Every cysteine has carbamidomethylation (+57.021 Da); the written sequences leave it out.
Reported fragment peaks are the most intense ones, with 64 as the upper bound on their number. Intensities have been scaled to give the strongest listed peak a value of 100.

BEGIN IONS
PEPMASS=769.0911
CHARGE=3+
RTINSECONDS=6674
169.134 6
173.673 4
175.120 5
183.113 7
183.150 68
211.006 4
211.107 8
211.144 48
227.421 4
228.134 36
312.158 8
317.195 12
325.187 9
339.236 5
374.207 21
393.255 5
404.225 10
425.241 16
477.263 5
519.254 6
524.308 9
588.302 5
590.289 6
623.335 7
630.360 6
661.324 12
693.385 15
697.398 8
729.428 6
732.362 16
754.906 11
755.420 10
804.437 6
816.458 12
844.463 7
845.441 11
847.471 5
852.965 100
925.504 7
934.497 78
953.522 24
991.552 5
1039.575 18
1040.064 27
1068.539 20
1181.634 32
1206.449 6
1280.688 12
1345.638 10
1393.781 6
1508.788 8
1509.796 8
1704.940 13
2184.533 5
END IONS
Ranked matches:
  INPIYPVDLVIDHSVVVDAAR: 99%
Modifications: none
Chemical formula: C105H169N27O31
Calculated monoisotopic mass: 2304.2478 Da
Share of listed intensity explained: 78%
Bonds covered: 16 of 20
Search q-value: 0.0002
Protein: Cytoplasmic aconitate hydratase (RvY_12172-1, A0A1D1VMU0)
Residues: 118-138
Taxon: Ramazzottius varieornatus
Observed mass: 2304.251 Da
Stretches of unproven order: I1-N2, V16-D18
Peaks accounted for: y16++ (852.965); y17++ (934.497); int. PI-CO (183.150); int. PI (211.144); b2 (228.134); y11 (1181.634); y9 (953.522); int. PIY (374.207); y10 (1068.539); y19++ (1039.575); int. PVDL (425.241); y19+++ (693.385); y16 (1704.940); y12 (1280.688); y8 (816.458); y3 (317.195); y14++ (754.906); int. PVDLV (524.308); b3 (325.187); y13++ (697.398); y14 isotope (1509.796); y14 (1508.788); b2-NH3 (211.107); int. PVD (312.158); y17-H2O++ (925.504); y16-NH3++ (844.463); y15++ (804.437); y13 (1393.781); y7 (729.428); y6 (630.360); y1 (175.120); y9++ (477.263)

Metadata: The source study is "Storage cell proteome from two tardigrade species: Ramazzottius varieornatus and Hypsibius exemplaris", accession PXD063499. Species in the dataset: Ramazzottius varieornatus and Hypsibius exemplaris. Sample details: material: storage cells; treatment: starved 48 h. The peptides result from digestion with trypsin. Note that the data were acquired on Orbitrap Exploris 480 with HCD fragmentation.